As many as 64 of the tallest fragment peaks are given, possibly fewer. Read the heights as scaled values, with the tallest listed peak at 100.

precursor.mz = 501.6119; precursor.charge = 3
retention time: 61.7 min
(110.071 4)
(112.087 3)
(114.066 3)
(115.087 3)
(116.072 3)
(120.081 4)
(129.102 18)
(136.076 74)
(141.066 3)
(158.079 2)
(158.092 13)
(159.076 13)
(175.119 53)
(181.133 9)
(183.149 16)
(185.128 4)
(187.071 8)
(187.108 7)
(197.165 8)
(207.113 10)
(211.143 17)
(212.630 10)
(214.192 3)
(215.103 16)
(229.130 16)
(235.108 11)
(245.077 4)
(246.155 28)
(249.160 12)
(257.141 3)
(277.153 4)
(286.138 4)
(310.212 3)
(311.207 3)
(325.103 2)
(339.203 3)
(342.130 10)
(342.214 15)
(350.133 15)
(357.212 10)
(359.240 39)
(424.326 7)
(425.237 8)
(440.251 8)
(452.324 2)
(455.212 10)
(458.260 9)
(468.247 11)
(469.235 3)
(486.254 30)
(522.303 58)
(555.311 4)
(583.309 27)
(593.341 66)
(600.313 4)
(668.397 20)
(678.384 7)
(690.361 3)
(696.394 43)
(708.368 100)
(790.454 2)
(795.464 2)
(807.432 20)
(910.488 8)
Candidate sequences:
- KIDEPLVDAYLAR, probability 99%
Modified residues: none; Elemental formula: C68H111N17O21; Theoretical neutral mass: 1501.8140 Da; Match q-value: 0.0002; Observed mass: 1501.814 Da; Order not shown by the fragments: K1-D3
Peak assignments: {"imm(R-NH3)": 112.09, "imm(Y)": 136.08, "y1-NH3": 158.09, "internal-DA-CO": 159.08, "y1": 175.12, "internal-PL-CO": 183.15, "internal-LA": 185.13, "internal-DA": 187.07, "internal-VD-CO": 187.11, "internal-AY-CO": 207.11, "internal-PL": 211.14, "a2": 214.19, "internal-VD": 215.10, "y2-NH3": 229.13, "internal-AY": 235.11, "internal-DE": 245.08, "y2": 246.16, "internal-YL-CO": 249.16, "internal-YL": 277.15, "internal-VDA": 286.14, "internal-PLV": 310.21, "b3-H2O": 339.20, "internal-DEP": 342.13, "y3-NH3": 342.21, "internal-DAY": 350.13, "b3": 357.21, "y3": 359.24, "internal-PLVD": 425.24, "internal-IDEP": 455.21, "a4": 458.26, "b4-H2O": 468.25, "b4": 486.25, "y4": 522.30, "a5": 555.31, "b5": 583.31, "y5": 593.34, "a6": 668.40, "b6-H2O": 678.38, "y6-H2O": 690.36, "b6": 696.39, "y6": 708.37, "b7": 795.46, "y7": 807.43, "b8": 910.49}

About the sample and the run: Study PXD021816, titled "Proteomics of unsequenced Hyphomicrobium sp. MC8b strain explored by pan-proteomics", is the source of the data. The sample analysed here came from Hyphomicrobium sp. MC8b. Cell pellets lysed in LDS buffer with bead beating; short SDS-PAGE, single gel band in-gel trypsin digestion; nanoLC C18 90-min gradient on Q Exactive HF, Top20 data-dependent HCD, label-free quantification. Sample details: strain: MC8b; material: cells; medium: mineral minimal medium; time: exponential phase; genome: PRJEB40967. Peptides were produced with trypsin as the protease. These spectra were measured on Q Exactive HF.